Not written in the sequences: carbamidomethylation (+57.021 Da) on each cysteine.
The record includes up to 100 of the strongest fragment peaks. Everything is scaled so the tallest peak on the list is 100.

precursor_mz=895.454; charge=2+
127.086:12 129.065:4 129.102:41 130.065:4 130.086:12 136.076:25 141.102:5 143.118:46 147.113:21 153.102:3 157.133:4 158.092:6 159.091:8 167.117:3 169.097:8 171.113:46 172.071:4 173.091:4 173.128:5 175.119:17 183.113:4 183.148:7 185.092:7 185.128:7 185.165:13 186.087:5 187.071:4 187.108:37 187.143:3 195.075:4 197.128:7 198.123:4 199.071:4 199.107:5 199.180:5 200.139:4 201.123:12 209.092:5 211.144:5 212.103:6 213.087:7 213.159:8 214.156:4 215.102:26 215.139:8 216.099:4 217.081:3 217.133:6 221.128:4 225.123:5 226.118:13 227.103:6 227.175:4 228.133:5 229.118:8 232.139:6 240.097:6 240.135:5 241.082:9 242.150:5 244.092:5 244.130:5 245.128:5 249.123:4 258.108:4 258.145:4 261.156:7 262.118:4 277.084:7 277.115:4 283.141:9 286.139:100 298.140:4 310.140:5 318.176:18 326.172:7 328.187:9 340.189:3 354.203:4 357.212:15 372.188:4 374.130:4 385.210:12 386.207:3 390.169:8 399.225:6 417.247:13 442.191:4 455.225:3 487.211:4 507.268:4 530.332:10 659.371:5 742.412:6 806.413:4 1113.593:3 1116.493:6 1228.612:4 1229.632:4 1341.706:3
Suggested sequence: AVDVLDGSNIM[+15.9949]ELVGNK, confident
PTMs: oxidation on M11
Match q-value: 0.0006
Residues whose order the peaks leave open: A1-V2, L5-I10
Peak annotations:
- 129.102: y1-H2O
- 130.086: y1-NH3
- 143.118: a2
- 147.113: y1
- 153.102: b2-H2O
- 171.113: b2
- 244.130: y2-NH3
- 258.145: a3
- 261.156: y2
- 286.139: b3
- 318.176: y3
- 328.187: internal-DVL
- 357.212: a4
- 372.188: internal-GSNI
- 374.130: internal-DGSN
- 385.210: b4
- 390.169: internal-IM[+15.9949]E
- 399.225: internal-ELVG
- 417.247: y4
- 530.332: y5
- 659.371: y6
- 742.412: y7-CH4SO
- 806.413: y7
- 1113.593: y11-CH4SO
- 1228.612: y12-CH4SO
- 1341.706: y13-CH4SO

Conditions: The digesting enzyme was trypsin. Fragmentation method: HCD.